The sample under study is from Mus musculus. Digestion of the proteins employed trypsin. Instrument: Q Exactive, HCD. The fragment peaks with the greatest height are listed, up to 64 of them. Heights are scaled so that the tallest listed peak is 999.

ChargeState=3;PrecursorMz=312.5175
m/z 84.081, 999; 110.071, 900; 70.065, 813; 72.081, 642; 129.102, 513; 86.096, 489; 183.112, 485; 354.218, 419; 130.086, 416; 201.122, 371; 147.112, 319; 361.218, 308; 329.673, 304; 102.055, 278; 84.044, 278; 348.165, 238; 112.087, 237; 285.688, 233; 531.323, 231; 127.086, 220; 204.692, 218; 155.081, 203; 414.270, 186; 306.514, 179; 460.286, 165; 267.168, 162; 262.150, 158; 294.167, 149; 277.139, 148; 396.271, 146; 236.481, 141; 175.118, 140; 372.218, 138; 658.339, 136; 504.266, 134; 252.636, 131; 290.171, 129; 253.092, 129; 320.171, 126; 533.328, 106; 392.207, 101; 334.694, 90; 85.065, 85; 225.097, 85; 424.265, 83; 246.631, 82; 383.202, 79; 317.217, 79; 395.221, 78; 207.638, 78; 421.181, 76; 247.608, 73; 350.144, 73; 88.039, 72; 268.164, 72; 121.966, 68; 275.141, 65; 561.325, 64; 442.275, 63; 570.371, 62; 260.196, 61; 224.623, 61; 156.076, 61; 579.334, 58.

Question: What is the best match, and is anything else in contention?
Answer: EVHRPGLK, confident, 99%

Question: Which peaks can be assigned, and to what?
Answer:
  147.11 y1 +K
  260.20 y2 +L
  317.22 y3 +G
  414.27 y4 +P
  207.64 y4++
  570.37 y5 +R
  285.69 y5++
  354.22 y6++ +H
  236.48 y6+++
  395.22 b7++
  129.10 y1-H2O
  130.09 y1-NH3
  348.17 b3-H2O
  504.27 b4-H2O
  252.64 b4-H2O++
  658.34 b6-H2O
  329.67 b6-H2O++
  102.06 a1
  201.12 a2
  306.51 precursor-H2O+++
  127.09 internal PG-CO
  155.08 internal PG
  268.16 internal PGL
  294.17 internal HR
  424.27 internal RPGL
  70.07 imm P
  72.08 imm V
  84.04 imm E-H2O
  84.08 imm K-NH3
  86.10 imm L/I
  110.07 imm H
  112.09 imm R-NH3